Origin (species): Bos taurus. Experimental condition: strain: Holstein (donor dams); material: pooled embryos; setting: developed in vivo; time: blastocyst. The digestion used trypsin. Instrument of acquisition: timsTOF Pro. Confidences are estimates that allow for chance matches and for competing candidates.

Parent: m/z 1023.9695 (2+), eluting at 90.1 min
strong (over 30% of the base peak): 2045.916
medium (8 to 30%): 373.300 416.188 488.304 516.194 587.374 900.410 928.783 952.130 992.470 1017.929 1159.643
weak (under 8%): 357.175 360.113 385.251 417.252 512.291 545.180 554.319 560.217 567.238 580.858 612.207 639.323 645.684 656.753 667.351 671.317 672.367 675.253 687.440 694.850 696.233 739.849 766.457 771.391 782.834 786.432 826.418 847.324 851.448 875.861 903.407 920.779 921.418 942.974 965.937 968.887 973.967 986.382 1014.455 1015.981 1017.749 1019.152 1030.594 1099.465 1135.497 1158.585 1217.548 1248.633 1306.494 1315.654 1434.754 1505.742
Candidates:
1. TM(ox)M(ox)FSEEEALC(cam)VVDLLK: 90%
Molecular formula: C87H143N19O31S3 | Calculated mass: 2045.9360 Da | Share of listed intensity explained: 12% | Backbone bonds with an ion: 5 of 16 | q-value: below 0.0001 | Protein match: Kinectin 1 (KTN1, A0AAA9SFW6) | Location: 293-309 | Observed mass: 2045.924 Da | Order not fixed by the main ion series: T1-M3, F4-E7, A9-V12, D14-K17
Matched peaks: 488.304 [y4] | 587.374 [y5] | 1030.594 [y9] | 1159.643 [y10] | 826.418 [y14^2] | 612.207 [b5-H2O]